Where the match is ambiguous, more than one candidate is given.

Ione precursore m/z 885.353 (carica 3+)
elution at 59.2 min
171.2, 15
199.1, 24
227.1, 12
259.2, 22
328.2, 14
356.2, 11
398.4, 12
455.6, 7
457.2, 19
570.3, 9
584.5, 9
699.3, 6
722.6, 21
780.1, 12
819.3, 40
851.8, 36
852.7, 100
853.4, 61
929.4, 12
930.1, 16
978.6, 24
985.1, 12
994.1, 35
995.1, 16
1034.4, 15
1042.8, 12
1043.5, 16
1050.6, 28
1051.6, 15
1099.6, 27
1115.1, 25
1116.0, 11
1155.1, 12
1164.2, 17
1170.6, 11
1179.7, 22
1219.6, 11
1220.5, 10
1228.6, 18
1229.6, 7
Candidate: TPEELEDDS[Phospho]DFEQEDYDVRSR
Match probability: 0.90
Lower-ranked matches: none
Modifications: phosphorylation on S9
Molecular formula: C106H157N28O50P
Calculated mass: 2653.0341 Da
Matched intensity: 73%
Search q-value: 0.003
Measured neutral mass: 2653.037 Da
Identified fragments:
171.2, 15 <a(2)>
199.1, 24 <b(2)>
227.1, 12 <n/a>
259.2, 22 <y(4)^2>
328.2, 14 <b(3)>
356.2, 11 <n/a>
398.4, 12 <y(6)^2>
455.6, 7 <y(7)^2>
457.2, 19 <b(4)>
570.3, 9 <b(5)>
584.5, 9 <y(9)^2>
699.3, 6 <b(6)>
722.6, 21 <y(11)^2>
780.1, 12 <y(12)^2>
819.3, 40 <y(19)^3 or y(20)-98^3>
851.8, 36 <y(20)^3>
852.7, 100 <prec-98^3>
853.4, 61 <n/a>
929.4, 12 <b(8)>
930.1, 16 <n/a>
978.6, 24 <y(15)^2>
985.1, 12 <n/a>
994.1, 35 <y(16)-98^2>
995.1, 16 <n/a>
1034.4, 15 <n/a>
1042.8, 12 <y(16)^2>
1043.5, 16 <n/a>
1050.6, 28 <y(17)-98^2>
1051.6, 15 <n/a>
1099.6, 27 <y(17)^2>
1115.1, 25 <y(18)-98^2>
1116.0, 11 <n/a>
1155.1, 12 <y(18)-18^2>
1164.2, 17 <y(18)^2>
1170.6, 11 <n/a>
1179.7, 22 <y(19)-98^2>
1219.6, 11 <y(19)-18^2>
1220.5, 10 <n/a>
1228.6, 18 <y(19)^2>
1229.6, 7 <n/a>

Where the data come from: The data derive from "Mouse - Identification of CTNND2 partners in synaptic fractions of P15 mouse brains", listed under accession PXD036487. Biological source: Mus musculus. The sample: strain: Swiss; material: brain synaptic membrane fraction; time: postnatal day 15. Proteins were cut into peptides with trypsin. Spectra were recorded on Orbitrap Fusion using HCD fragmentation. Expect fragment mass errors of up to 0.5 m/z.